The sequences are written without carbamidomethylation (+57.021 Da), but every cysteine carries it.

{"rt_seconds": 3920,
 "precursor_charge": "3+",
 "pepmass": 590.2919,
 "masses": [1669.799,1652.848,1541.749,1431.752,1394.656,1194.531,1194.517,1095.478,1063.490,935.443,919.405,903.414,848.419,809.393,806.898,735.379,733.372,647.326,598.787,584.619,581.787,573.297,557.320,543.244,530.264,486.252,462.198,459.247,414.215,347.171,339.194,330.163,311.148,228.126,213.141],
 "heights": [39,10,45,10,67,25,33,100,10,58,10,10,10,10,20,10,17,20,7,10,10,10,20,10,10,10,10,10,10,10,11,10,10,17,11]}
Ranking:
1) VGAFTVVCSDTEEAKR - 99%
PTMs: only the fixed ones
Formula: C74H121N21O27S
Theoretical neutral mass: 1767.8461 Da
Precursor error: +4.4 ppm
Share of listed intensity explained: 56%
Bonds covered: 9 of 15
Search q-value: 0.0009
Protein: Aspartate aminotransferase (got2.S, A0A1L8GFD3)
Location: 285-300
Order not shown by the fragments: T5-V6, T11-R16
Assigned peaks: y(6) 733.37 | y(7) 848.42 | y(8) 935.44 | y(9) 1095.48 | y(10) 1194.53 | y(12) 1394.66 | y(13) 1541.75 | y(14)(2+) 806.90 | y(15) 1669.80 | parent-17(3+) 584.62

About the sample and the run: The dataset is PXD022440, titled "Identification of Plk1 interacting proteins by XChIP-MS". The sample was taken from Xenopus laevis. Experimental condition: material: chromatin immunoprecipitate from sperm nuclei replicated in egg extract; extract: formaldehyde cross-linked chromatin immunoprecipitation, in-gel tryptic digest. The sample was digested using trypsin. For these measurements the instrument was TripleTOF 4600.